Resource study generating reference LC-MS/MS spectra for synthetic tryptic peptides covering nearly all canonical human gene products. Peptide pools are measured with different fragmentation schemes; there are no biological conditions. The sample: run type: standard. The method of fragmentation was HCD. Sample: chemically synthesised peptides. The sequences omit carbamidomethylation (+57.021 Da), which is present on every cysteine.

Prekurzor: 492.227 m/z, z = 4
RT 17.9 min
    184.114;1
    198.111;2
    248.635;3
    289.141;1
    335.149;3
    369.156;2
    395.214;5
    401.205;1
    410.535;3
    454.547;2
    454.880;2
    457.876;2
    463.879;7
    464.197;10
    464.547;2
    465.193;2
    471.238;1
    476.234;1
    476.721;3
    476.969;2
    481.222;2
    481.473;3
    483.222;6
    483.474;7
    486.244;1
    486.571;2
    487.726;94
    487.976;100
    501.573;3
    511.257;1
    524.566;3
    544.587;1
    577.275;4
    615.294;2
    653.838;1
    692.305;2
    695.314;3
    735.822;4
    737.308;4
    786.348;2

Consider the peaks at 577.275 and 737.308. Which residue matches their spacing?
The gap comes to 160.033. The residue that fits is cysteine (C) with carbamidomethylation, residue mass 160.031.

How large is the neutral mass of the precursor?
1964.879 Da, i.e. (m/z − 1.00728) × 4.

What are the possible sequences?
RTHTSEKPYECLECR, probability 0.99

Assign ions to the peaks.
- 487.976: prec-NH3^4
- 487.726: prec-H2O^4
- 463.879: b11^3
- 395.214: b3
- 577.275: y4
- 735.822: y11^2
- 737.308: y5
- 335.149: y2
- 524.566: y12^3
- 248.635: b4^2
- 695.314: b11^2
- 410.535: b10^3
- 501.573: b12^3
- 198.111: b3^2
- 615.294: b10^2
- 786.348: y12^2
- 692.305: y10^2
- 369.156: y5^2
- 544.587: b13^3
- 289.141: y4^2

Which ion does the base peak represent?
m/z 487.976 is assigned as prec-NH3^4, that is, the whole peptide after loss of ammonia.

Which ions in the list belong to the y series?
y2, y4, y5, y10, y11 and y12.